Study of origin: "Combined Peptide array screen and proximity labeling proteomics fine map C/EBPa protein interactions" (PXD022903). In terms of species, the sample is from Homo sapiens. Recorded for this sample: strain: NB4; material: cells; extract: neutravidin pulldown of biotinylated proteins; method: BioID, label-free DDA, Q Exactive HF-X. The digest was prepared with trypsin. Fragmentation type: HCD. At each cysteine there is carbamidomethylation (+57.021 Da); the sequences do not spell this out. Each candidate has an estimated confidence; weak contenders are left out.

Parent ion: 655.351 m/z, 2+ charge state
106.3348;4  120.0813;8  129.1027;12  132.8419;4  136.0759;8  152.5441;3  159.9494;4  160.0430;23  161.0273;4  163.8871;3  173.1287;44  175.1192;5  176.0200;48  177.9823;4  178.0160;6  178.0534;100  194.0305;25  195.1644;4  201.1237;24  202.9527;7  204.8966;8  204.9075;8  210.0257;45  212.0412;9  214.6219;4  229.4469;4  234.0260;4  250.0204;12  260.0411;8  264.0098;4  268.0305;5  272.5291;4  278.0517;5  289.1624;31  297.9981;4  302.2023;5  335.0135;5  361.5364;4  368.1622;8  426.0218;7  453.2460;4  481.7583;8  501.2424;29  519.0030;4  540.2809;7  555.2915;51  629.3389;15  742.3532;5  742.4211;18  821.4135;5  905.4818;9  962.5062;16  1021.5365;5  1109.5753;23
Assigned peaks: 175.12 -> y1 +R, 289.16 -> y2 +N, 501.24 -> y4 +PD, 629.34 -> y5 +K, 742.42 -> y6 +L, 905.48 -> y7 +Y, 453.25 -> y7++, 962.51 -> y8 +G, 481.76 -> y8++, 1109.58 -> y9 +F, 555.29 -> y9++, 201.12 -> b2 +TV, 1021.54 -> b9, 173.13 -> a2, 368.16 -> internal FGY, 120.08 -> immonium F, 136.08 -> immonium Y
Ranking:
* TVFGYLKPDNR	99%
Modifications: none
Bonds covered: 8 of 10
From protein: Sex comb on midleg-like protein 2 (SCML2, Q9UQR0)